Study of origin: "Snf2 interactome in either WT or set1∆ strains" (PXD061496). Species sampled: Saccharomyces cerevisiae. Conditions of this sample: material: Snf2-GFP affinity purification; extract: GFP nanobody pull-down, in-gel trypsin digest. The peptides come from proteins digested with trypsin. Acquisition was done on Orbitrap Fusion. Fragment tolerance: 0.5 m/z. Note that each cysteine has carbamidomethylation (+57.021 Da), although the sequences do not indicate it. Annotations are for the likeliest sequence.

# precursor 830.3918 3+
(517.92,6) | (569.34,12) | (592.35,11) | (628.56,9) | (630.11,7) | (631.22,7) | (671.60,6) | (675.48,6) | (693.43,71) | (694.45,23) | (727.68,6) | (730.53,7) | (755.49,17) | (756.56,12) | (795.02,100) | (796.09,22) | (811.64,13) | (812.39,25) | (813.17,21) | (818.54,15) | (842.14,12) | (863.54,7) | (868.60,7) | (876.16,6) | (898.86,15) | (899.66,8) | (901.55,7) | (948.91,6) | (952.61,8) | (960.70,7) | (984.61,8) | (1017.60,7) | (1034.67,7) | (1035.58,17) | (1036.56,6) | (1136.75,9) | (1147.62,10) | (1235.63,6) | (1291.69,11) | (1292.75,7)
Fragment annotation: 592.35 y5, 693.43 y6 +T, 863.54 y8 +GI, 1035.58 y10 +GN[Deamidated], 628.56 y12^2 +GY, 569.34 b6, 755.49 b7 +W, 812.39 b8 +G, 984.61 b10 +N[Deamidated]G, 1147.62 b11 +Y, 1291.69 b13 +SG, 898.86 b18^2, 675.48 y6-H2O, 694.45 y6 M+1, 1036.56 y10 M+1, 1292.75 b13 M+1
First choice: IPSASIWGN[Deamidated]GYSGYGN[Deamidated]GITNTTTR, near certain
Molecular formula: C108H161N29O39
Calculated monoisotopic mass: 2488.1506 Da
Error: +1.2 ppm
Bonds covered: 11 of 23
Taxon: Saccharomyces cerevisiae
Measured neutral mass: 2488.154 Da
Stretches of unproven order: I1-I6, N9-G10, G15-N16, G17-I18, N20-R24